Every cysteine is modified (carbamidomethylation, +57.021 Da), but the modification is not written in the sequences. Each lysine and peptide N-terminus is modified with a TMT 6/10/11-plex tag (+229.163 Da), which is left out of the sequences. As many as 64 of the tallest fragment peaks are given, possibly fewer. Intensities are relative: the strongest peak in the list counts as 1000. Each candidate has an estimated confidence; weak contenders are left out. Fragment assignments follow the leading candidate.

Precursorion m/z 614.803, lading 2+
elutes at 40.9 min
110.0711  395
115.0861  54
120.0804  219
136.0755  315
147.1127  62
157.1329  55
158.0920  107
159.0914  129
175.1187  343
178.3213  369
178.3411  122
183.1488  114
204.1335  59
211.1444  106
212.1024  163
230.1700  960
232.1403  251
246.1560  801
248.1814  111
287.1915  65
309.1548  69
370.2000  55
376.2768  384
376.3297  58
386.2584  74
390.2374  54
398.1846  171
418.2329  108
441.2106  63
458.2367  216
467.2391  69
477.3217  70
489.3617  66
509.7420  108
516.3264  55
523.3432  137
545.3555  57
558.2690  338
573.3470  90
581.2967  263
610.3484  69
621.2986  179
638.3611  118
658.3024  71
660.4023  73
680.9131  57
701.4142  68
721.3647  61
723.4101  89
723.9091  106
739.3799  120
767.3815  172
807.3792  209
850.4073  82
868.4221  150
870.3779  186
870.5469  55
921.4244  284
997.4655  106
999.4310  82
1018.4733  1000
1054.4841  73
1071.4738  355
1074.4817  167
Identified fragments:
mz,ion
136.0755,Y immonium
158.0920,y1-NH3
159.0914,W immonium
175.1187,y1
230.1700,whole tag
232.1403,y2
287.1915,b1
390.2374,a2
418.2329,b2
581.2967,b3
739.3799,a4
767.3815,b4
850.4073,b5-H2O
868.4221,b5
997.4655,b6
1054.4841,b7
Peptide: GMYWTEGR
How sure: 99%
Elemental formula: C52[13C]4H82N13[15N]O15S; Intensity explained: 29%; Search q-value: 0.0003; Species: Homo sapiens; Observed mass: 1227.591 Da; Residues whose order the peaks leave open: none

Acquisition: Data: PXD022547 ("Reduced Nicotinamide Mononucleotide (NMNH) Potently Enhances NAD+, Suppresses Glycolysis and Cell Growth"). The biological source of the sample is Homo sapiens. Recorded for this sample: material: cultured cells. Digestion protease: trypsin. Fragmentation: HCD; instrument: Orbitrap Fusion Lumos.